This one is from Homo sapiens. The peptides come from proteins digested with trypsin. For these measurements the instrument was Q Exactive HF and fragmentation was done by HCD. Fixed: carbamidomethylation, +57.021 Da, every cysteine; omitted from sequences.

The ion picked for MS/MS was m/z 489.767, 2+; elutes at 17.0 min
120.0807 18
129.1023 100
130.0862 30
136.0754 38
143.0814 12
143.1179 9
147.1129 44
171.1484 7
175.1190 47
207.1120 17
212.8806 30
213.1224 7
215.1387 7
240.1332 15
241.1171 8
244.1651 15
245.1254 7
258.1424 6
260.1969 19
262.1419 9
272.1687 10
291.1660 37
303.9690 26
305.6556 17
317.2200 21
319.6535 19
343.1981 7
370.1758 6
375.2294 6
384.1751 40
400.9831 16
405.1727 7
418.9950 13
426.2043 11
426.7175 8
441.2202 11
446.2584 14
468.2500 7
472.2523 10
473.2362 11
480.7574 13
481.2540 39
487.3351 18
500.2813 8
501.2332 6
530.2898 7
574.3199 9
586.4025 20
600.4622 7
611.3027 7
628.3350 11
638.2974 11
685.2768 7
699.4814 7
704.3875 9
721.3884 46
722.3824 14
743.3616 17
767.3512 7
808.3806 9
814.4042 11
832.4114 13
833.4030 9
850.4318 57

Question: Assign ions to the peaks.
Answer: 147.1129 y1 | 260.1969 y2 | 317.2200 y3 | 446.2584 y4 | 574.3199 y5 | 721.3884 y6 | 850.4318 y7 | 258.1424 b2 | 129.1023 y1-H2O | 130.0862 y1-NH3 | 833.4030 y7-NH3 | 240.1332 b2-H2O | 241.1171 b2-NH3 | 814.4042 b7-H2O | 480.7574 precursor-H2O++ | 481.2540 precursor-NH3++ | 120.0807 immonium F

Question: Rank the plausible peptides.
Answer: KEFQEGLK (very high, 99%)

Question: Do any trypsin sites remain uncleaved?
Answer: Count: 1. Location: after K1.

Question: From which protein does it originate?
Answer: Cholinesterase (BCHE, P06276), residues 376 to 383.